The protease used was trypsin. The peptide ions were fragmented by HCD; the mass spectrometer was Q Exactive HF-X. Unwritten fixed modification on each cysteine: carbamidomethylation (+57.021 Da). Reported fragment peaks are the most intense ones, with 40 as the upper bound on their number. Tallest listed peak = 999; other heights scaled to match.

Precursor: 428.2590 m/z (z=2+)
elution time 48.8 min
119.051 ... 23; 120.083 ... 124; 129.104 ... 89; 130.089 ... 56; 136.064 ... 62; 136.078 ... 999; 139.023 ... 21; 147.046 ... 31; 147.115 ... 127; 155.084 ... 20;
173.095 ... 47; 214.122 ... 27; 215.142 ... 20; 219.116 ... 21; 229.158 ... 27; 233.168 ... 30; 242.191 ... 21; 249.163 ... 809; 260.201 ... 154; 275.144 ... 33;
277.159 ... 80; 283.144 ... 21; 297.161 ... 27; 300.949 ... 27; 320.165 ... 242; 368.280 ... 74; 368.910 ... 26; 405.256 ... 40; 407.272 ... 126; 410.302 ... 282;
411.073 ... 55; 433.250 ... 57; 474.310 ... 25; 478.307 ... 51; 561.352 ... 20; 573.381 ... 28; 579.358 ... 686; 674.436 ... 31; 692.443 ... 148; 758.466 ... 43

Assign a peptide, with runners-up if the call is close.
YITAFLK [confident]

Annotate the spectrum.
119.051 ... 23 unknown; 120.083 ... 124 imm(F); 129.104 ... 89 y1-H2O; 130.089 ... 56 y1-NH3; 136.064 ... 62 unknown; 136.078 ... 999 imm(Y); 139.023 ... 21 unknown; 147.046 ... 31 unknown; 147.115 ... 127 y1; 155.084 ... 20 int. TA-H2O;
173.095 ... 47 int. TA; 214.122 ... 27 unknown; 215.142 ... 20 int. IT; 219.116 ... 21 int. AF; 229.158 ... 27 unknown; 233.168 ... 30 unknown; 242.191 ... 21 y2-H2O; 249.163 ... 809 a2; 260.201 ... 154 y2; 275.144 ... 33 unknown;
277.159 ... 80 b2; 283.144 ... 21 unknown; 297.161 ... 27 unknown; 300.949 ... 27 unknown; 320.165 ... 242 int. TAF; 368.280 ... 74 unknown; 368.910 ... 26 unknown; 405.256 ... 40 unknown; 407.272 ... 126 y3; 410.302 ... 282 unknown;
411.073 ... 55 unknown; 433.250 ... 57 int. ITAF; 474.310 ... 25 unknown; 478.307 ... 51 y4; 561.352 ... 20 y5-H2O; 573.381 ... 28 unknown; 579.358 ... 686 y5; 674.436 ... 31 y6-H2O; 692.443 ... 148 y6; 758.466 ... 43 unknown

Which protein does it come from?
AB hydrolase-1 domain-containing protein (BTBSAS_120035, A0A2X0QE43, Brochothrix thermosphacta), residues 253 to 259; the same sequence is also encoded elsewhere (other genes: 1).

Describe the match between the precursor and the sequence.
The computed m/z is 428.2524; the error is therefore +15.5 ppm.

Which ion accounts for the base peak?
m/z 136.078 is assigned as imm(Y), that is, the immonium ion of tyrosine.

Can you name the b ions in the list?
b2.